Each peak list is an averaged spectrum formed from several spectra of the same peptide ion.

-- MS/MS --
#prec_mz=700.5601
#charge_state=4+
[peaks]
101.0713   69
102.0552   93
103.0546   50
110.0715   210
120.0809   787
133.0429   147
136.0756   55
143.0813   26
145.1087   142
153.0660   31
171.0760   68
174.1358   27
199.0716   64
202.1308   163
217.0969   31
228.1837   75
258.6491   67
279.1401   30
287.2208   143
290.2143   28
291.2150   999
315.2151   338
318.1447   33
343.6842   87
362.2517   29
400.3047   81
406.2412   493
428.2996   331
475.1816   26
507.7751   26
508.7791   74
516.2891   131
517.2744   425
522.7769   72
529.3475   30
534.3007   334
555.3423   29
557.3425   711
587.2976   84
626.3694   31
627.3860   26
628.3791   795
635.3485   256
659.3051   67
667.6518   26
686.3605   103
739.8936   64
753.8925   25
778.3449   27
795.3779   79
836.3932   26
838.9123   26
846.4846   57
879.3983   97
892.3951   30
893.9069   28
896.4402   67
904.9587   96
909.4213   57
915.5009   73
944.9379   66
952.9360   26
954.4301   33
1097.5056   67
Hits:
1. [iTRAQ4plex]-GILEAAFS[Phospho]EELT[Phospho]HSTNC[Carbamidomethyl]TQDK[iTRAQ4plex] (leaning)
2. [iTRAQ4plex]-GILEAAFS[Phospho]EELTHS[Phospho]TNC[Carbamidomethyl]TQDK[iTRAQ4plex] (doubtful)
Same sequence; the site is what is uncertain.
Protein match: C3a anaphylatoxin chemotactic receptor (C3ar1, O09047)
Organism: Mus musculus
Marked peaks under the best match: 291.2150 -> y1, 628.3791 -> b5, 120.0809 -> immonium F, 557.3425 -> b4, 406.2412 -> y2, 517.2744 -> y3-17, 315.2151 -> b2, 534.3007 -> y3, 428.2996 -> b3, 635.3485 -> y4, 110.0715 -> immonium H, 202.1308 -> b1, 133.0429 -> immonium C(cam), 287.2208 -> a2, 145.1087 -> whole tag, 516.2891 -> y3-18, 102.0552 -> immonium E, 400.3047 -> a3, 795.3779 -> y5, 915.5009 -> b8-98, 101.0713 -> immonium Q, 659.3051 -> y10-98^2, 258.6491 -> y3-18^2, 1097.5056 -> y8, 909.4213 -> y6, 846.4846 -> b7, 529.3475 -> a4, 892.3951 -> y6-17, 174.1358 -> a1, 143.0813 -> int AA

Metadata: The sample analysed here came from Mus musculus. Fragmentation method: HCD.